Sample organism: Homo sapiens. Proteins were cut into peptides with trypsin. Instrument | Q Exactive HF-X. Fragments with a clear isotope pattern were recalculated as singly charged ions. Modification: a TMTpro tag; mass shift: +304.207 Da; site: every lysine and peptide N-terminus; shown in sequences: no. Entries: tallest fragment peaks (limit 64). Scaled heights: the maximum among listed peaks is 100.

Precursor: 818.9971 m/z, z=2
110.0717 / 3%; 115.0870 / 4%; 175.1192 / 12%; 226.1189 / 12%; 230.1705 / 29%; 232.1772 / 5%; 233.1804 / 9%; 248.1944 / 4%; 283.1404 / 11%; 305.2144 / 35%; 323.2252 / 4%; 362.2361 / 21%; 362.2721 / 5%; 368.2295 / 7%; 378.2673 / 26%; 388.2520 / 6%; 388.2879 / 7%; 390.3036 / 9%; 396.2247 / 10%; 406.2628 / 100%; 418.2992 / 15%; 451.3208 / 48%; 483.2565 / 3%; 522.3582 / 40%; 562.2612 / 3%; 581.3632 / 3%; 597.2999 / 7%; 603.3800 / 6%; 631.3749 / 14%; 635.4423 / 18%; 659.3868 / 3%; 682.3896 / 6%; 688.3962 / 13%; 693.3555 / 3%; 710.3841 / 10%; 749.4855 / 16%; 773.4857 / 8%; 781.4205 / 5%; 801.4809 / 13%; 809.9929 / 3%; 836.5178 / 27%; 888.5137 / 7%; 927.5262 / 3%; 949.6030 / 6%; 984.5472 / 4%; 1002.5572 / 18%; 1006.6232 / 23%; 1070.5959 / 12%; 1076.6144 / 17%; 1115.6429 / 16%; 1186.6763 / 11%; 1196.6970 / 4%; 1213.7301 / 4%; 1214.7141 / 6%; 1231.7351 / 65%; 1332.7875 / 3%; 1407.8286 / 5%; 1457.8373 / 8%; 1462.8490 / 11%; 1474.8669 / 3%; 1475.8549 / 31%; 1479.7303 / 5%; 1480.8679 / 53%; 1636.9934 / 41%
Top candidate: TPQGLSNLAK
Estimated confidence: 99%
Other contenders: none found
Mods: only the fixed ones | Calculated mass: 1635.9805 Da | Share of listed intensity explained: 65% | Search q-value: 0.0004 | Protein's organism: Homo sapiens | Order not shown by the fragments: P2-Q3
Labelled peaks: 226.1189 int. PQ, 283.1404 int. PQG, 305.2144 intact tag, 378.2673 a1, 396.2247 int. PQGL, 406.2628 b1, 451.3208 y1, 483.2565 int. PQGLS, 522.3582 y2, 597.2999 int. PQGLSN, 603.3800 a3, 631.3749 b3, 635.4423 y3, 688.3962 b4, 749.4855 y4, 773.4857 a5, 801.4809 b5, 809.9929 precursor-H2O^2+, 836.5178 y5, 888.5137 b6, 949.6030 y6, 984.5472 b7-H2O, 1002.5572 b7, 1006.6232 y7, 1115.6429 b8, 1186.6763 b9, 1213.7301 y9-H2O, 1214.7141 y9-NH3, 1231.7351 y9, 1636.9934 precursor